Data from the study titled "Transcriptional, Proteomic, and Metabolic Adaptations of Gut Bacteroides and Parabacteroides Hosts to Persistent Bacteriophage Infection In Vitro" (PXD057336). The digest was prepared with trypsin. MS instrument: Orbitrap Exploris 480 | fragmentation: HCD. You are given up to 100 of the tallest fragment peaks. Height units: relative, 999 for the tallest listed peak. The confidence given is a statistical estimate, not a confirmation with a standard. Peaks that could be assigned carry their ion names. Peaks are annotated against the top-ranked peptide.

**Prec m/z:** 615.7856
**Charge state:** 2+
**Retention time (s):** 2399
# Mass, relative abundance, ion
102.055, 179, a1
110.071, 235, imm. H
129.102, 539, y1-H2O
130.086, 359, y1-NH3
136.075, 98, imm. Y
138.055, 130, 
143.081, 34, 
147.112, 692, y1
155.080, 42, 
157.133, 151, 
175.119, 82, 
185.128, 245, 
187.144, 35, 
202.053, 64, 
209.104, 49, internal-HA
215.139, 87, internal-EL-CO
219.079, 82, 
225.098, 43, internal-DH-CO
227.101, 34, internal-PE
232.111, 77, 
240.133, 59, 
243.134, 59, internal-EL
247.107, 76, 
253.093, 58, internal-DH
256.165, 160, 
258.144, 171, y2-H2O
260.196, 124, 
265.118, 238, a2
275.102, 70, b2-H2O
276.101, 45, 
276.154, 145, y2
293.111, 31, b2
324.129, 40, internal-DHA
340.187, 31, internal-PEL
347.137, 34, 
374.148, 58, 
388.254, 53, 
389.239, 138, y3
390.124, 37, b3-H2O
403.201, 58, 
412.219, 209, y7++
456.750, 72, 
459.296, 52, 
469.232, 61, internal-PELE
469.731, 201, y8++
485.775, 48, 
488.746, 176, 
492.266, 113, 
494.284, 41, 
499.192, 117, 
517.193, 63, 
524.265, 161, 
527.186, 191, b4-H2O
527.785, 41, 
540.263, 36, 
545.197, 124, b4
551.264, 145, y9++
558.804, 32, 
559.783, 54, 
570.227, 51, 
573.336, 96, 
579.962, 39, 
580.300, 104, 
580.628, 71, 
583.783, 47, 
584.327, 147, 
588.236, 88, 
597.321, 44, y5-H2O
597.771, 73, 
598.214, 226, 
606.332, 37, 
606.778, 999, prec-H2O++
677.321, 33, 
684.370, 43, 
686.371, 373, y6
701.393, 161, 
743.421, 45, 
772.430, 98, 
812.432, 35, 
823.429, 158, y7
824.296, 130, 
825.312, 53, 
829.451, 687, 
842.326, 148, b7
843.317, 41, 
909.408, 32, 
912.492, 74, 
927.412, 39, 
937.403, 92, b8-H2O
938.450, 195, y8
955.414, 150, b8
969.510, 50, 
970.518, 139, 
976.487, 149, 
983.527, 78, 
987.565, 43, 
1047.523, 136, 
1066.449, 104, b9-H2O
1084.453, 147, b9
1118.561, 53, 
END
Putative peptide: EYDHAPELEK - 99%
Modifications: none; Chemical formula: C54H79N13O20; Mass error: +0.2 ppm; Explained intensity: 54%; Protein match: L-arabinose isomerase (araA, A0A139LS01); Protein's organism: Bacteroides intestinalis; Observed mass: 1229.557 Da
Likely also present: LAAM[Oxidation]GAQNAQLK [z=2] - b2 185.128, b3 256.165, y2 260.196, y3 388.254, b4 403.201, y5 573.336, y6 701.393, y7 772.430, y8 829.451, y9 976.487, y10 1047.523, y11 1118.561